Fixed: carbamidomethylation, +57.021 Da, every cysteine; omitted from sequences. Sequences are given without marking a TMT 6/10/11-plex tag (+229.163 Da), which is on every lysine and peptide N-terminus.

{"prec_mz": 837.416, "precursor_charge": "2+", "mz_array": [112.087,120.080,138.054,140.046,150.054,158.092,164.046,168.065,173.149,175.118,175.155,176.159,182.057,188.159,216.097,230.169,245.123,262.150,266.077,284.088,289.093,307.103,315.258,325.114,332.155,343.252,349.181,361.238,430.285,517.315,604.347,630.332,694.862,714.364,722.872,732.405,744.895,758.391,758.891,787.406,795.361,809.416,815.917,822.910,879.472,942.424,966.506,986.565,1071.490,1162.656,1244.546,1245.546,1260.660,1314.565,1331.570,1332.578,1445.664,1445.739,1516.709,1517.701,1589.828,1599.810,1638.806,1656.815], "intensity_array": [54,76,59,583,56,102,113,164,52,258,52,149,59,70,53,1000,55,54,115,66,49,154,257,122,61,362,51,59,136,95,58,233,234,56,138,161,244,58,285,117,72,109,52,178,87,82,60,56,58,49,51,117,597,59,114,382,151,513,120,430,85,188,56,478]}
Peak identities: 175.12: y1 +R, 262.15: y2 +S, 349.18: y3 +S, 795.36: y8, 942.42: y9 +F, 1244.55: y12 +SSQ, 1331.57: y13 +S, 343.25: b1 +L, 430.29: b2 +S, 517.32: b3 +S, 604.35: b4 +S, 732.41: b5 +Q, 879.47: b6 +F, 966.51: b7 +S, 158.09: y1-NH3, 245.12: y2-NH3, 332.16: y3-NH3, 315.26: a1, 112.09: R-NH3 immonium, 120.08: F immonium, 230.17: whole tag
Top candidate: LSSSQFSSGSQSSR
ID confidence: 99%
Cleavages seen: 10 of 13; Protein match: Keratin, type I cytoskeletal 14 (KRT14, P02533); Protein's organism: Homo sapiens; Peptide ends: one end was not made by the enzyme

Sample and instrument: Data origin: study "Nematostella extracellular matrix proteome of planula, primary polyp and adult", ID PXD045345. Biological source: Nematostella vectensis. Recorded for this sample: material: decellularized mesoglea (extracellular matrix). The protease used was trypsin. Measurements were performed with Q Exactive as the instrument.